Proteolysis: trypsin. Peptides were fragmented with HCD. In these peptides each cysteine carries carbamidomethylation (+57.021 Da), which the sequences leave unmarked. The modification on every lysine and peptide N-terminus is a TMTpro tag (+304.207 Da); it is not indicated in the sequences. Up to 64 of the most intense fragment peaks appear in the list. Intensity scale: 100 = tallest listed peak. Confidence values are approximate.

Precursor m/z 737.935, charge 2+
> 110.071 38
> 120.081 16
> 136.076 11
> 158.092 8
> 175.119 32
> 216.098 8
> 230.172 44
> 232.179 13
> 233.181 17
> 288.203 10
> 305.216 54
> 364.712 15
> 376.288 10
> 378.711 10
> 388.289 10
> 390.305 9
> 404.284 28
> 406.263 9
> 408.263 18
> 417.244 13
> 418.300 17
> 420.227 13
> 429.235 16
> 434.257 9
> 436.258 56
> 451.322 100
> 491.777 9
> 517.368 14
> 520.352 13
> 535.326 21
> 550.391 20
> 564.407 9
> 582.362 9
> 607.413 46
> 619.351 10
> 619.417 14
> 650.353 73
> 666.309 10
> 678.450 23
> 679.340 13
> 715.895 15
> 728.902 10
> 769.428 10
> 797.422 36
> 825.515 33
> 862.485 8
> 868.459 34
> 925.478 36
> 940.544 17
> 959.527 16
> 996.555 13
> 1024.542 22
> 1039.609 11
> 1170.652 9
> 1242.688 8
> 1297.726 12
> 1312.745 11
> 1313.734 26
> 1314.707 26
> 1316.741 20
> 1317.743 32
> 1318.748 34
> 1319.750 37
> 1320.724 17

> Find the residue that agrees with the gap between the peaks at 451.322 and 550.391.
The gap amounts to 99.069; the matching residue is valine (V) at residue mass 99.068.

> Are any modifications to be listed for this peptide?
No, none.

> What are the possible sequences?
  MVDFAGVK - 0.99

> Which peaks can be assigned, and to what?
451.322 -> y_1, 650.353 -> b_3, 436.258 -> b_1, 305.216 -> tag ion, 607.413 -> y_3, 925.478 -> b_6, 797.422 -> b_4, 868.459 -> b_5, 825.515 -> y_5, 678.450 -> y_4, 1024.542 -> b_7, 535.326 -> b_2, 550.391 -> y_2, 408.263 -> a_1, 940.544 -> y_6, 120.081 -> immonium F, 996.555 -> a_7, 1039.609 -> y_7, 769.428 -> a_4

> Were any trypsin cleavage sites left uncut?
No site was missed.

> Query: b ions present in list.
b1, b2, b3, b4, b5, b6 and b7.

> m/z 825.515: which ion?
m/z 825.515 is due to y_5, that is, the last 5 residues (FAGVK), charge 1+.